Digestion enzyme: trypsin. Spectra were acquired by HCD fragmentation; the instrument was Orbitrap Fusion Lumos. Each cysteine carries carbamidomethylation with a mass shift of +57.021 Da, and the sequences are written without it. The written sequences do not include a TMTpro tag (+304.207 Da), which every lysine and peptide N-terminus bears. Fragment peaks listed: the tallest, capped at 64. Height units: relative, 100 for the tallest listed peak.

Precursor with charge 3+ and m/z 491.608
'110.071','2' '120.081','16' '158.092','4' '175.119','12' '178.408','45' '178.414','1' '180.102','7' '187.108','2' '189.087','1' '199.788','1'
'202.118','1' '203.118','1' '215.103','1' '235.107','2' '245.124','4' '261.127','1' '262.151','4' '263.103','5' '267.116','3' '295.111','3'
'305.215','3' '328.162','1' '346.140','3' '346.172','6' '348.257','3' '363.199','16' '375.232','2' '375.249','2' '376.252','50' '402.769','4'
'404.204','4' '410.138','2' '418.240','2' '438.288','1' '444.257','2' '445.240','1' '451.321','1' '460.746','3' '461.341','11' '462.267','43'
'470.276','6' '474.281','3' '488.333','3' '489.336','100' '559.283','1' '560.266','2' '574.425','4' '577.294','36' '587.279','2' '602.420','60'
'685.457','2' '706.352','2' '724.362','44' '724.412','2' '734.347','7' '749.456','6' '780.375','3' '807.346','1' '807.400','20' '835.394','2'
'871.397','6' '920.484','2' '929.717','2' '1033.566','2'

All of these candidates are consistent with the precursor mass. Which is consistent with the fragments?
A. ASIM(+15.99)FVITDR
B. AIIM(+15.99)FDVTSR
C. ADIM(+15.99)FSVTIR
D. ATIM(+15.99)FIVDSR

B, i.e. AIIM(+15.99)FDVTSR. Totals of matched b and y ions: 2 for A, 11 for B, 2 for C and 3 for D.

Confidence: 0.99
Matched peaks:
b2: 489.336
b3: 602.420
b1: 376.252
y6: 724.362
y4: 462.267
y5: 577.294
y7-CH4SO: 807.400
y3: 363.199
imm(F): 120.081
y1: 175.119
a2: 461.341
prec-CH4SO+++: 470.276
b4: 749.456
y3-NH3: 346.172
y7: 871.397
internal FD: 263.103
y2: 262.151
y2-NH3: 245.124
a3: 574.425
y1-NH3: 158.092
a1: 348.257
whole tag: 305.215
internal M(+15.99)F-CO: 267.116
internal M(+15.99)F: 295.111
internal M(+15.99)FD: 410.138
b4-CH4SO: 685.457
y6-H2O: 706.352
internal DV-CO: 187.108
internal FD-CO: 235.107
y9-CH4SO: 1033.566
y4-H2O: 444.257
y8-CH4SO: 920.484
y5-NH3: 560.266
internal DV: 215.103
internal IM(+15.99): 261.127
y4-NH3: 445.240
y5-H2O: 559.283
internal TS: 189.087